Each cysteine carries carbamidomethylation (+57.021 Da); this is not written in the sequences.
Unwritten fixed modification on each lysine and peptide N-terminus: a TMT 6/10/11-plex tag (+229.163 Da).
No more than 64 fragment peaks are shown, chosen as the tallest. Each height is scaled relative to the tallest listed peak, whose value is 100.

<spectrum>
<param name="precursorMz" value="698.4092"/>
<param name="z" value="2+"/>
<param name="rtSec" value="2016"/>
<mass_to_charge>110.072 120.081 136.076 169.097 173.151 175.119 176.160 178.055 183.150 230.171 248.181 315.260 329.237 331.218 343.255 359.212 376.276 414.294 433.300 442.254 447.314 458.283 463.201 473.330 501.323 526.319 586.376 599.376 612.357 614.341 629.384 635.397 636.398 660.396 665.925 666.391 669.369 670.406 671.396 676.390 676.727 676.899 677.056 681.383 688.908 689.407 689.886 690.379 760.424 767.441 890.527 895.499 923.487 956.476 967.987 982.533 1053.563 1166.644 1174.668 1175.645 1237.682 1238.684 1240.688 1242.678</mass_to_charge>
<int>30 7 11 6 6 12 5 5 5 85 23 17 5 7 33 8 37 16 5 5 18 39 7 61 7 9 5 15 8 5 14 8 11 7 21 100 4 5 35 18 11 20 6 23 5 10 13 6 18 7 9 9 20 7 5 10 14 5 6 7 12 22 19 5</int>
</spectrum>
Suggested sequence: IASQMYPK [confident]
Theoretical neutral mass: 1394.7998 Da
Mass error: +2.9 ppm
Explained intensity: 39%
Backbone bonds with an ion: 7 of 7
Source protein: Melanoregulin (Mreg, D4A9U9)
Location: 185-192
Species: Rattus norvegicus
Stretches of unproven order: none
Fragment annotation: cleaved tag = 230.171; y2 = 473.330; y1 = 376.276; b1 = 343.255; b6 = 923.487; b5 = 760.424; a1 = 315.260; b2 = 414.294; y7 = 1053.563; b4 = 629.384; y3 = 636.398; Y immonium = 136.076; prec-18^2 = 689.407; y6 = 982.533; y5 = 895.499; b4-17 = 612.357; b3 = 501.323; y4 = 767.441

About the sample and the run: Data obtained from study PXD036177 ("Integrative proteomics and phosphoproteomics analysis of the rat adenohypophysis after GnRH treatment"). Species of origin: Rattus norvegicus. Sample conditions: material: adenohypophysis; multiplexed conditions: negative control and GnRH (gonadorelin) treated. Enzyme: trypsin. Spectra were acquired by HCD fragmentation; the instrument was Q Exactive HF.